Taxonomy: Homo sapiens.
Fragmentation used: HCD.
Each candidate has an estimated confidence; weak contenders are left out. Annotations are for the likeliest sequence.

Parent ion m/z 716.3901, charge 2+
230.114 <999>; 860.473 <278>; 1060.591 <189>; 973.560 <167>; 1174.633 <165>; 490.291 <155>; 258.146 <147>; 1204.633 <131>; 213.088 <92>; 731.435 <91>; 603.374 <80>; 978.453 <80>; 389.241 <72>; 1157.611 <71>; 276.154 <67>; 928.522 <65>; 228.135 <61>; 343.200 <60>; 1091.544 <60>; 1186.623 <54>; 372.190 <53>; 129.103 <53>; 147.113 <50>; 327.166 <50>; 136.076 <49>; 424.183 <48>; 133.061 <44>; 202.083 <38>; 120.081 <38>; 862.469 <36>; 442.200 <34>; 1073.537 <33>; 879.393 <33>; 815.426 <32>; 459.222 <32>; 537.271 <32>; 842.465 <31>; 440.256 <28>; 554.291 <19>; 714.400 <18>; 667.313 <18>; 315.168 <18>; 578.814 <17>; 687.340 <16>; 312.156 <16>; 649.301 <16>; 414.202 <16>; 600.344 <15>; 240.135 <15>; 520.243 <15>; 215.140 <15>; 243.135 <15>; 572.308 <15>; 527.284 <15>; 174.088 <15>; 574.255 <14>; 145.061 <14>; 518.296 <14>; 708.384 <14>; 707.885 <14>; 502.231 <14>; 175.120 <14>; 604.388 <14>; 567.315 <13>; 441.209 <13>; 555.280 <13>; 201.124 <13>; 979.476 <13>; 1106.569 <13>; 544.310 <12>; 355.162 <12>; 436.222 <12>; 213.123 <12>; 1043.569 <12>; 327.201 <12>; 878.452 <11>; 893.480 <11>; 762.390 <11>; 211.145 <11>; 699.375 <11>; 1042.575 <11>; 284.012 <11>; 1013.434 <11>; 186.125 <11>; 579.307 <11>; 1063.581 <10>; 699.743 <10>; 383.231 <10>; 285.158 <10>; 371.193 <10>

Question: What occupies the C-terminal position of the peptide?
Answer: K (lysine).

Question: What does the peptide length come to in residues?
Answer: Residue count: 13.

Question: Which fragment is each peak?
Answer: 147.113 [y1 +K], 276.154 [y2 +E], 389.241 [y3 +L], 490.291 [y4 +T], 603.374 [y5 +L], 731.435 [y6 +Q], 860.473 [y7 +E], 973.560 [y8 +L], 1060.591 [y9 +S], 1174.633 [y10 +N], 145.061 [b2 +SG], 258.146 [b3 +L], 372.190 [b4 +N], 459.222 [b5 +S], 572.308 [b6 +L], 129.103 [y1-H2O], 714.400 [y6-NH3], 842.465 [y7-H2O], 1042.575 [y9-H2O], 1043.569 [y9-NH3], 1157.611 [y10-NH3], 578.814 [y10-H2O^2+], 579.307 [y10-NH3^2+], 240.135 [b3-H2O], 355.162 [b4-NH3], 441.209 [b5-H2O], 442.200 [b5-NH3], 554.291 [b6-H2O], 555.280 [b6-NH3], 544.310 [a6], 174.088 [int NS-CO], 201.124 [int SL], 202.083 [int NS], 215.140 [int LT], 228.135 [int LN], 243.135 [int LE], 285.158 [int GLN], 315.168 [int LNS], 343.200 [int QLT], 371.193 [int LEQ]

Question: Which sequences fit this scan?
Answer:
1. SGLNSLEQLTLEK (prob. 99%)